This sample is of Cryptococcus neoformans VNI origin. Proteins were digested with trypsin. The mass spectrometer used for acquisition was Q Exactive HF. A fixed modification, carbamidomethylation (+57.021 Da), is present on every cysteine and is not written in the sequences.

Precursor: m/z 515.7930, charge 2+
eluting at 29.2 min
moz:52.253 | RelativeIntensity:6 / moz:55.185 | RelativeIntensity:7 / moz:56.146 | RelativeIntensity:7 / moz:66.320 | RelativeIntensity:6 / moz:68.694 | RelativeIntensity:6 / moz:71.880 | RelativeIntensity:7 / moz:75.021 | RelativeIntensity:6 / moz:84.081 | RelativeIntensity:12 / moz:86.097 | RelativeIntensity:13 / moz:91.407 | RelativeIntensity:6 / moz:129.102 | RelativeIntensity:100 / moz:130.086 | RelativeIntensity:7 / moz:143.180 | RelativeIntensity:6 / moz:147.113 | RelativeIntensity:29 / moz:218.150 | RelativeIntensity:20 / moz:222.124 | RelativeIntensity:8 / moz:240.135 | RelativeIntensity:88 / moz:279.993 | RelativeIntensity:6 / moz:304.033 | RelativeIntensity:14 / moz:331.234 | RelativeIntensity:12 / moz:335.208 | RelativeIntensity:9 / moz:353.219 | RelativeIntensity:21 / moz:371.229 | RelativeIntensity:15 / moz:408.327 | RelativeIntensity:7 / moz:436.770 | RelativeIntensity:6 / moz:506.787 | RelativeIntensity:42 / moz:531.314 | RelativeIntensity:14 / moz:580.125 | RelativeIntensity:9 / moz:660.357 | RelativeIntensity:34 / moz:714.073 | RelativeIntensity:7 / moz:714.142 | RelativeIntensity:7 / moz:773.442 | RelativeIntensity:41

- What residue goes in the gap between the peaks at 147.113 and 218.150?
  A residue mass of 71.037, that of alanine (A), matches the observed gap of 71.037.

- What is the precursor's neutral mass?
  1029.571 Da, found by subtracting 1.00728 from the m/z and multiplying the difference by 2.

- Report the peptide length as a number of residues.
  9 residues long.

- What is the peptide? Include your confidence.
  1. EKIEAELAK, high, 99%

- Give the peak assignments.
  y1	147.11
y2	218.15
y3	331.23
y5	531.31
y6	660.36
y7	773.44
b3	371.23
y1-H2O	129.10
y1-NH3	130.09
b2-H2O	240.14
b3-H2O	353.22
precursor-H2O²⁺	506.79
K-NH3 immonium	84.08
L/I immonium	86.10

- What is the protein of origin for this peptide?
  Protein BMH2 (CNAG_05235, J9VS17), residues 87 to 95.

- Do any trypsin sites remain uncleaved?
  The number of missed sites is 1: after K2.